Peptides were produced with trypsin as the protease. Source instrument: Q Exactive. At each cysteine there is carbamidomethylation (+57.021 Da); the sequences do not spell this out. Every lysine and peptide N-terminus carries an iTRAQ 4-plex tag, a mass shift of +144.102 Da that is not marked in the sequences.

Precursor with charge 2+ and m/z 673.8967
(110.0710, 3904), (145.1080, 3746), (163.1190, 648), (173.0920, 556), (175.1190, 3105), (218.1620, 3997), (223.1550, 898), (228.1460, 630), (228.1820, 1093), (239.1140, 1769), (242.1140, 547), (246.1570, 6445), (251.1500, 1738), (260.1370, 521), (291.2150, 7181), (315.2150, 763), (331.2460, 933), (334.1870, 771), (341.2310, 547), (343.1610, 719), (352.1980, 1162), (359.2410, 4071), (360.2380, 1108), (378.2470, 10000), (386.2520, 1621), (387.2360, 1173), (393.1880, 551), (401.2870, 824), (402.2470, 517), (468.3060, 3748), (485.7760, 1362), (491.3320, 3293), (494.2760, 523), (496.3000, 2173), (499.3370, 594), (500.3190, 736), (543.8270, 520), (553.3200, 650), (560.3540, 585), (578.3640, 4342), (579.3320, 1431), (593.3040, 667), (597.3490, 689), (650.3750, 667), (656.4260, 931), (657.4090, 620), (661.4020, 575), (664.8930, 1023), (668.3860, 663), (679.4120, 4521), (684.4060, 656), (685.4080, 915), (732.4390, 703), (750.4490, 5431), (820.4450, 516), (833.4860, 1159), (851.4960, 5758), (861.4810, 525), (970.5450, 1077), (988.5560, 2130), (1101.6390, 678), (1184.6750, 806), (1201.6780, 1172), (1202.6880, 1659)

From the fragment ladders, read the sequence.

With m/z 673.8967 and charge 2+, the precursor has a neutral mass of 1345.779 Da.

With water plus a proton (19.018) as the starting point, the y ladder from the C-terminus reads:
y1 291.2150: +272.1972 = K(+144.10)
y2 378.2470: +87.0320 = S
y3 491.3320: +113.0850 = L/I
y4 578.3640: +87.0320 = S
y5 679.4120: +101.0480 = T
y6 750.4490: +71.0370 = A
y7 851.4960: +101.0470 = T
y8 988.5560: +137.0600 = H
y9 1101.6390: +113.0830 = L/I
Interval from the last y ion to the full peptide (MH+): 245.15 = T with the terminal +144.10

b ladder, read from the N-terminal end, beginning with a proton (1.007):
b1 246.1570: +245.1497 = T with the terminal +144.10
b2 359.2410: +113.0840 = L/I
b3 496.3000: +137.0590 = H
b4 597.3490: +101.0490 = T
b5 668.3860: +71.0370 = A

The peptide in the match is TLHTATSLSK, at 1345.781 Da by calculation. The ladders do not distinguish L from I.

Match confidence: 0.99
Labelled peaks: 378.2470 y2 | 291.2150 y1 | 246.1570 b1 | 851.4960 y7 | 750.4490 y6 | 679.4120 y5 | 578.3640 y4 | 359.2410 b2 | 218.1620 a1 | 110.0710 imm(H) | 468.3060 a3 | 145.1080 tag ion | 491.3320 y3 | 496.3000 b3 | 988.5560 y8 | 239.1140 internal HT | 251.1500 internal LH | 579.3320 b4-18 | 485.7760 y8-18(2+) | 352.1980 internal LHT | 833.4860 y7-18 | 360.2380 y2-18 | 970.5450 y8-18 | 664.8930 parent-18(2+) | 331.2460 a2 | 223.1550 internal LH-28 | 334.1870 internal LHT-18 | 732.4390 y6-18 | 597.3490 b4 | 1101.6390 y9 | 650.3750 b5-18 | 668.3860 b5 | 560.3540 y4-18 | 661.4020 y5-18 | 173.0920 internal TA | 341.2310 b2-18